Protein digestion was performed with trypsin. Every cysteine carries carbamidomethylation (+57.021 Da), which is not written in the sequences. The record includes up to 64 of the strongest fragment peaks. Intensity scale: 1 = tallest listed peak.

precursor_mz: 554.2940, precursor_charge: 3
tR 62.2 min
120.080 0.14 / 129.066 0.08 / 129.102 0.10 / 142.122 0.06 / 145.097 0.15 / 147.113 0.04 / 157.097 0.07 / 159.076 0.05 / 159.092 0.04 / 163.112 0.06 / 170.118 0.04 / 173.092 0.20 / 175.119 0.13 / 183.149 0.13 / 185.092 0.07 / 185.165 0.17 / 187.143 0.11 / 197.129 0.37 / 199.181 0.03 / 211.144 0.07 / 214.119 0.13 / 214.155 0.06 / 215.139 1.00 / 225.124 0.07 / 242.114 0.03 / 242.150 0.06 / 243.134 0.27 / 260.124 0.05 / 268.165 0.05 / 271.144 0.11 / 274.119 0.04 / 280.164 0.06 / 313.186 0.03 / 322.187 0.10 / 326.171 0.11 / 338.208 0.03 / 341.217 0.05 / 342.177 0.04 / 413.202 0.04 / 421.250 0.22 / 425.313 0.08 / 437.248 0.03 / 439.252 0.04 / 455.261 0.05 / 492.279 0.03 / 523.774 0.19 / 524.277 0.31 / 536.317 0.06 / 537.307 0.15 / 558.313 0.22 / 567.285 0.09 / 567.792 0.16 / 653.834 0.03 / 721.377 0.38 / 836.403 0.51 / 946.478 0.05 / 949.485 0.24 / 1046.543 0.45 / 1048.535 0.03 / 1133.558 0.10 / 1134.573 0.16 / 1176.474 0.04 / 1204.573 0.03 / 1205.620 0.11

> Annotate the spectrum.
215.139 (a2), 836.403 (y6), 1046.543 (y8), 721.377 (y5), 243.134 (b2), 949.485 (y7), 421.250 (y3), 558.313 (y4), 173.092 (internal TA), 523.774 (y8(2+)), 145.097 (internal TA-28), 120.080 (imm F), 175.119 (y1), 183.149 (internal PL-28), 271.144 (y4-17(2+)), 326.171 (internal PLD), 322.187 (y2), 567.285 (y9(2+)), 185.092 (internal SP), 157.097 (internal SP-28), 225.124 (b2-18), 211.144 (internal PL), 260.124 (internal TAS), 159.076 (internal AS), 413.202 (internal SPLD), 439.252 (b4-18), 242.114 (internal TAS-18), 338.208 (b3-18)

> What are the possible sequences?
{"EIITASPLDYHVFR": "very strong"}

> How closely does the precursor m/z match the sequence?
With a calculated m/z of 554.2946, the error comes to -1.1 ppm.

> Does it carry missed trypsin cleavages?
Zero missed sites.